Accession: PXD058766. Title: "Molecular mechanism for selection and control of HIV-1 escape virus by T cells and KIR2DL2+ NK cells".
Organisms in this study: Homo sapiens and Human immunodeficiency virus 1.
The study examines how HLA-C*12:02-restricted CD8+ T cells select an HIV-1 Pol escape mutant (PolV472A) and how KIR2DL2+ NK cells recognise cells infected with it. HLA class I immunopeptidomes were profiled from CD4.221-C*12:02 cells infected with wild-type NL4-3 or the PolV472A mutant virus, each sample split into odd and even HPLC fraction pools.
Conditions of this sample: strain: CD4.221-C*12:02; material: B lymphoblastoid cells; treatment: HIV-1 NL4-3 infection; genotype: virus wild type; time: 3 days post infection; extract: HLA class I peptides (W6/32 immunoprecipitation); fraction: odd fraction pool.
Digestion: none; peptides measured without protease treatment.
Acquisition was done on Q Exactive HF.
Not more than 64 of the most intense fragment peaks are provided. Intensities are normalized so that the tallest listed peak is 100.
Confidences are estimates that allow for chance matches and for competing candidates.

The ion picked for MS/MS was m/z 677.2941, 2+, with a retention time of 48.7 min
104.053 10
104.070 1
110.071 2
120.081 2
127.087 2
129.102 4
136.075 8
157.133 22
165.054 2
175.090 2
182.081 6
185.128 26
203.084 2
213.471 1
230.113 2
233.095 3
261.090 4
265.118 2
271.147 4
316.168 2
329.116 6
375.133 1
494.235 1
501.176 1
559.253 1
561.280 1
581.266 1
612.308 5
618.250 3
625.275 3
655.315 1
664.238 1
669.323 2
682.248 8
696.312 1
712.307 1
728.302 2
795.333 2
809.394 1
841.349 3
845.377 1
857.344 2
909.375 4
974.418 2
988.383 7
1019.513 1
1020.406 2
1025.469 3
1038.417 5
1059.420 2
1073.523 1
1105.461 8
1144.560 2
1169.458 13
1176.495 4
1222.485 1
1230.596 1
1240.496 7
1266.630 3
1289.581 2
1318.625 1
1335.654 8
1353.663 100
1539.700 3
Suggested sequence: IAMENIHSEM(+15.99)Y
Match confidence: very strong
Modifications: oxidation on M10 | Mass error: -0.3 ppm | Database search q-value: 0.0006 | Organism: Homo sapiens | Order not shown by the fragments: S8-E9
Matched peaks:
- 104.053: immonium M
- 110.071: immonium H
- 136.075: immonium Y
- 157.133: a2
- 182.081: y1
- 185.128: b2
- 265.118: y2-CH4SO
- 316.168: b3
- 329.116: y2
- 375.133: int(MEN)
- 494.235: int(ENIH)
- 501.176: int(HSEM(+15.99))
- 559.253: b5
- 618.250: y5-CH4SO
- 655.315: b6-NH3
- 664.238: y5-H2O
- 682.248: y5
- 795.333: y6
- 809.394: b7
- 845.377: y7-CH4SO
- 909.375: y7
- 974.418: y8-CH4SO
- 1020.406: y8-H2O
- 1025.469: b9
- 1038.417: y8
- 1105.461: y9-CH4SO
- 1169.458: y9
- 1176.495: y10-CH4SO
- 1222.485: y10-H2O
- 1240.496: y10